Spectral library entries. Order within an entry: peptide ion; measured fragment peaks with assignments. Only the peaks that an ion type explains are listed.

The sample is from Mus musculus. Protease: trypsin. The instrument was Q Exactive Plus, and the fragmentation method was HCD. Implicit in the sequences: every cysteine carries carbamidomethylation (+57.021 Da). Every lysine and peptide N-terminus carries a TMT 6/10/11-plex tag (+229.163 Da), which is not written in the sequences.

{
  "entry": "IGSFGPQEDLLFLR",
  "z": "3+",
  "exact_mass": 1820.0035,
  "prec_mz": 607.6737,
  "peakList": [[101.071, 6, "immonium Q"], [120.081, 73, "immonium F"], [155.081, 16, "internal GP"], [158.092, 7, "y1-NH3"], [175.118, 50, "y1"], [201.123, 6, "internal DL-CO"], [226.118, 33, "internal PQ"], [229.117, 7, "internal DL"], [230.169, 42, "cleaved tag"], [233.164, 15, "internal LF-CO"], [245.076, 7, "internal ED"], [261.159, 11, "internal LF"], [271.175, 13, "y2-NH3"], [283.139, 8, "internal GPQ"], [288.202, 14, "y2"], [315.258, 12, "a1"], [343.253, 18, "b1"], [358.159, 5, "internal EDL"], [400.274, 17, "b2"], [418.243, 10, "y3-NH3"], [435.270, 28, "y3"], [459.311, 16, "a3"], [469.296, 14, "b3-H2O"], [470.187, 5, "internal PQED"], [487.306, 68, "b3"], [548.354, 28, "y4"], [616.364, 8, "b4-H2O"], [634.374, 40, "b4"], [661.437, 33, "y5"], [663.396, 6, "a5"], [691.395, 100, "b5"], [776.463, 24, "y6"], [887.494, 5, "y7-H2O"], [905.505, 26, "y7"], [1016.538, 17, "y8-NH3"], [1033.563, 7, "y8"]]
}
Certainty: firm, 99%

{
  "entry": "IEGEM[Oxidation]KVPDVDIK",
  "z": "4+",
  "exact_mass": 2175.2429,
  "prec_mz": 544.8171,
  "peakList": [[102.055, 8, "immonium E"], [185.092, 9, "internal PD-CO"], [187.071, 4, "internal EG"], [187.108, 3, "internal DV-CO"], [213.086, 36, "internal PD"], [215.102, 3, "internal DV"], [230.170, 100, "cleaved tag"], [312.154, 7, "internal VPD"], [315.259, 8, "a1"], [343.253, 14, "b1"], [376.275, 89, "y1"], [427.181, 15, "internal PDVD"], [444.302, 3, "a2"], [458.270, 4, "y6++"], [472.296, 17, "b2"], [489.358, 53, "y2"], [505.296, 4, "internal M[Oxidation]K"], [529.317, 13, "b3"], [581.829, 40, "b6++"], [604.385, 27, "y3"], [630.365, 6, "a4"], [631.363, 18, "b7++"], [640.348, 4, "b4-H2O"], [658.358, 26, "b4"], [703.453, 9, "y4"], [737.402, 6, "b9++"], [818.479, 5, "y5"], [915.532, 18, "y6"]]
}
Certainty: firm, 99%

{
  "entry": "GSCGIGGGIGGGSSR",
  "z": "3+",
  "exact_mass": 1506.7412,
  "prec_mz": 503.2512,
  "peakList": [[112.087, 3, "immonium R-NH3"], [115.050, 5, "internal GG"], [143.117, 23, "internal GI-CO"], [158.092, 9, "y1-NH3"], [171.112, 4, "internal GI"], [172.071, 7, "internal GGG"], [175.118, 13, "y1"], [230.169, 7, "cleaved tag"], [245.123, 8, "y2-NH3"], [262.150, 2, "y2"], [287.190, 2, "b1"], [332.153, 3, "y3-NH3"], [346.226, 2, "a2"], [349.181, 2, "y3"], [374.222, 4, "b2"], [389.175, 2, "y4-NH3"], [393.694, 2, "y10-H2O++"], [406.202, 7, "y4"], [446.197, 2, "y5-NH3"], [463.223, 16, "y5"], [506.257, 9, "a3"], [520.245, 100, "y6"], [534.252, 15, "b3"], [563.278, 11, "a4"], [573.262, 2, "b4-H2O"], [591.273, 69, "b4"], [633.327, 6, "y7"], [676.361, 17, "a5"], [690.349, 5, "y8"], [704.356, 12, "b5"], [747.371, 8, "y9"], [761.378, 5, "b6"], [786.381, 2, "y10-H2O"], [804.391, 23, "y10"], [818.397, 7, "b7"], [847.425, 6, "a8"], [875.419, 29, "b8"]]
}
Certainty: firm, 99%